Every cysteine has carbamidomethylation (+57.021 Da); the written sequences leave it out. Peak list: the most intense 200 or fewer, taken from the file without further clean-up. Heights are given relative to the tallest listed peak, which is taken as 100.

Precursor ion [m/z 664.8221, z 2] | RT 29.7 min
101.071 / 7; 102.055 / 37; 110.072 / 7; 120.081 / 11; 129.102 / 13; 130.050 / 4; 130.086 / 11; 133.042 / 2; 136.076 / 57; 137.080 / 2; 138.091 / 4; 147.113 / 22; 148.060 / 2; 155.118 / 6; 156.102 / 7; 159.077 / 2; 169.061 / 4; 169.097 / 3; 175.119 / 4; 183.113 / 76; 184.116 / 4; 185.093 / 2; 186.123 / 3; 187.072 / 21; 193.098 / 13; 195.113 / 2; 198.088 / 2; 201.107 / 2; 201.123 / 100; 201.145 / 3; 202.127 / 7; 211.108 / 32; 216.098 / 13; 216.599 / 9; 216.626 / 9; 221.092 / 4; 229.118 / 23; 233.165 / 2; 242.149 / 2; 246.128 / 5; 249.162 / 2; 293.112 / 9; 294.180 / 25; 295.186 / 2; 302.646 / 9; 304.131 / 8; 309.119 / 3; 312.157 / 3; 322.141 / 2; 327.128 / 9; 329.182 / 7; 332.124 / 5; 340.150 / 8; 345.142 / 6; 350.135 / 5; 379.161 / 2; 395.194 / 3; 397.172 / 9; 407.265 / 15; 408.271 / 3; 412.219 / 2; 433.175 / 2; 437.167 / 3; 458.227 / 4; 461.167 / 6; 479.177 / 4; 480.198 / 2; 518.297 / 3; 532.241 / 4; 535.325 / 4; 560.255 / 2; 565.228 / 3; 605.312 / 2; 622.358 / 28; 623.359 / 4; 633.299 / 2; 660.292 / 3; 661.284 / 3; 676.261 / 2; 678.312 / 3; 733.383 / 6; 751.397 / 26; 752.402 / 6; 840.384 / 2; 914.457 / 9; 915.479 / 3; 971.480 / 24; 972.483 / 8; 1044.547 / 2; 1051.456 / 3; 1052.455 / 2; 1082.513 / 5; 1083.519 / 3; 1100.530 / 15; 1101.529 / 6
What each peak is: 201.123 a2, 136.076 immonium Y, 102.055 a1, 211.108 b2-H2O, 622.358 y5, 751.397 y6, 294.180 y2, 971.480 y8, 229.118 b2, 147.113 y1, 187.072 EG internal, 407.265 y3, 1100.530 y9, 216.098 SQ internal, 129.102 y1-H2O, 193.098 GY-CO internal, 130.086 y1-NH3, 120.081 immonium F, 293.112 YE internal, 327.128 ESQ-H2O internal, 397.172 b4-H2O, 914.457 y7, 340.150 b3-H2O, 972.483 y8 isotope, 101.071 immonium Q, 202.127 a2 isotope, 329.182 SQL internal, 733.383 y6-H2O, 345.142 ESQ internal, 752.402 y6 isotope, 1101.529 y9 isotope, 332.124 EGY-H2O internal, 1082.513 y9-H2O, 350.135 EGY internal, 623.359 y5 isotope, 169.061 EG-H2O internal, 479.177 EGYE internal, 458.227 ESQL internal, 535.325 y4, 221.092 GY internal, 518.297 y4-NH3, 1083.519 y9-H2O isotope, 408.271 y3 isotope, 437.167 GYES internal, 242.149 QL internal, 159.077 EG-CO internal, 137.080 immonium Y isotope, 295.186 y2 isotope, 198.088 SQ-H2O internal
Rank 1: EVEGYESQLFK (prob. 0.99)
Formula: C60H89N13O21; Monoisotopic mass: 1327.6296 Da; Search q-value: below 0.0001; Observed mass: 1327.630 Da; Order not fixed by the main ion series: E1-V2

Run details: Organism(s): Echinococcus multilocularis. Recorded for this sample: material: metacestode vesicle tissue; method: nanoLC C18, Q Exactive, data-dependent label-free. Protease used: trypsin. Fragmentation by HCD.